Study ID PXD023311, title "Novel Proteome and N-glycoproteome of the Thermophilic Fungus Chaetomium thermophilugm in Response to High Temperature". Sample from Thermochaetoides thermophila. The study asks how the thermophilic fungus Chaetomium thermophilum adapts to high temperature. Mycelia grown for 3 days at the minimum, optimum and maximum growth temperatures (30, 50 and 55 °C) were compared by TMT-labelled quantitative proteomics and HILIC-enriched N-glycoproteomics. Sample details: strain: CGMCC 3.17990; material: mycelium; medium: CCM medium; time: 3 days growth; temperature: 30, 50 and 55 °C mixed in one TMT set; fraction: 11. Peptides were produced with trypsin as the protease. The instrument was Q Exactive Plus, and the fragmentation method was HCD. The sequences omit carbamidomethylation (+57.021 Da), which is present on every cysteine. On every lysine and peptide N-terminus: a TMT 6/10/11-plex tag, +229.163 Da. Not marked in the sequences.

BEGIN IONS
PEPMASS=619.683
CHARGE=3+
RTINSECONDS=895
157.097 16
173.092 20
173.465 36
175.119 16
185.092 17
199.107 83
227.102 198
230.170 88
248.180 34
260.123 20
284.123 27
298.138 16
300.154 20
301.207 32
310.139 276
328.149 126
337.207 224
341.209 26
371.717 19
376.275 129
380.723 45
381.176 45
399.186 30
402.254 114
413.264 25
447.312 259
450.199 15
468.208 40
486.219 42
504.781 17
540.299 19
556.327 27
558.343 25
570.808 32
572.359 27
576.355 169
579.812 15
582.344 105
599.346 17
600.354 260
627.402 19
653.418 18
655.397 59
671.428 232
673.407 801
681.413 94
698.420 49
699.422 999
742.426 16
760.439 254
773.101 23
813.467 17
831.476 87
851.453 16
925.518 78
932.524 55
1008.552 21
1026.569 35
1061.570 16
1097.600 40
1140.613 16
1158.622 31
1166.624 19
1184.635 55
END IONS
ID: ATPTVPETASPEAK - confident
Calculated monoisotopic mass: 1856.0297 Da
Cleavages seen: 12 of 13
Protein: mitogen-activated protein kinase (CTHT_0022860, G0S4H6)
Protein positions: 858-871
Protein's organism: Chaetomium thermophilum
Precursor neutral mass: 1856.027 Da
Stretches of unproven order: P3-T4
Fragment assignments:
376.275	y1
447.312	y2
576.355	y3
673.407	y4
337.207	y4^2+
760.439	y5
380.723	y5^2+
831.476	y6
932.524	y7
1061.570	y8
1158.622	y9
579.812	y9^2+
301.207	b1
402.254	b2
600.354	b4
699.422	b5
925.518	b7
1026.569	b8
1097.600	b9
1184.635	b10
558.343	y3-H2O
655.397	y4-H2O
742.426	y5-H2O
371.717	y5-H2O^2+
813.467	y6-H2O
1140.613	y9-H2O
570.808	y9-H2O^2+
582.344	b4-H2O
681.413	b5-H2O
1008.552	b8-H2O
1166.624	b10-H2O
572.359	a4
671.428	a5
157.097	internal-SP-CO
173.092	internal-TA
185.092	internal-SP
199.107	internal-TP
227.102	internal-PE
260.123	internal-TAS
298.138	internal-PEA
300.154	internal-TPT
310.139	internal-PET-H2O
328.149	internal-PET
399.186	internal-PETA
486.219	internal-PETAS
230.170	intact tag